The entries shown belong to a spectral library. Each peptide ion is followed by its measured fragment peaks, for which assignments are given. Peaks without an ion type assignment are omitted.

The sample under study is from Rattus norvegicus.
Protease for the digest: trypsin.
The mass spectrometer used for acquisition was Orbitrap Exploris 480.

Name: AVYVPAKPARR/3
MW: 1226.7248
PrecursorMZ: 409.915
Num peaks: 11
136.0756 53 immonium Y
143.1179 67 a2
171.1125 18 b2
175.1188 73 y1
297.1919 8 int(PAK)
334.1777 5 b3
389.7383 7 y7-NH3++
499.3101 9 y4
795.4943 100 y7
894.5641 14 y8
1057.6260 28 y9
Est. probability: 95%